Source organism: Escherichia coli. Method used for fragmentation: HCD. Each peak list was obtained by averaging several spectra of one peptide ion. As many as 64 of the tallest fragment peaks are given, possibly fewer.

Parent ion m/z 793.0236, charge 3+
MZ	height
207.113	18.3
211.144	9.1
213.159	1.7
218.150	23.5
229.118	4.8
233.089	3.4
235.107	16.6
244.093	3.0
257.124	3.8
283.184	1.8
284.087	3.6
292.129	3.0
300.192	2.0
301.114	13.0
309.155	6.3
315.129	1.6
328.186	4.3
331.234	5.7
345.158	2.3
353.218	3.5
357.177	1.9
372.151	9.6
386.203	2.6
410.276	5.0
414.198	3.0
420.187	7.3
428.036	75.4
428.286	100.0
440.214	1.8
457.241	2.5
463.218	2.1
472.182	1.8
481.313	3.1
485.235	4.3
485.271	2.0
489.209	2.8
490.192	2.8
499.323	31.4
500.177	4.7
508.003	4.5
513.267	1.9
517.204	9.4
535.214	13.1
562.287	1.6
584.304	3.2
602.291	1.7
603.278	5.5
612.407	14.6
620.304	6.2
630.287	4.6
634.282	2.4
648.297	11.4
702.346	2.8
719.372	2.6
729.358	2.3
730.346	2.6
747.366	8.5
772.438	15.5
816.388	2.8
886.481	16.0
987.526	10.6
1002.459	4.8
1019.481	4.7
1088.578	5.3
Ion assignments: 428.286 = y4; 499.323 = y5; 218.150 = y2; 207.113 = a2; 235.107 = b2; 886.481 = y8; 772.438 = y7; 612.407 = y6; 535.214 = b5; 301.114 = int(GQD); 648.297 = b6; 987.526 = y9; 372.151 = int(AGQD); 517.204 = b5-H2O; 211.144 = int(PL); 747.366 = b7; 420.187 = b4; 620.304 = a6; 331.234 = y3; 1088.578 = y10; 410.276 = y4-H2O; 229.118 = int(DI); 1002.459 = b10-NH3; 1019.481 = b10; 630.287 = b6-H2O; 328.186 = int(DIV); 257.124 = int(AGQ); 353.218 = int(APLA); 414.198 = int(GQDI); 244.093 = int(QD); 292.129 = b3; 816.388 = b8-H2O; 489.209 = int(TNC[Carbamidomethyl]L); 730.346 = b7-NH3; 719.372 = a7; 345.158 = int(C[Carbamidomethyl]LA); 729.358 = b7-H2O; 300.192 = int(IVS); 357.177 = int(QDI); 213.159 = int(IV)
Likeliest peptide: YAGQDIVSNAS[Phospho]CTTNC[Carbamidomethyl]LAPLAK
How sure: 0.80
Other contenders: YAGQDIVSNASCT[Phospho]TNC[Carbamidomethyl]LAPLAK (0.10); YAGQDIVS[Phospho]NASCTTNC[Carbamidomethyl]LAPLAK (0.05)
The site of the modification is ambiguous.
Protein: Glyceraldehyde-3-phosphate dehydrogenase A (gapA, P0A9B2)
Residues: 139-160
Organism: Escherichia coli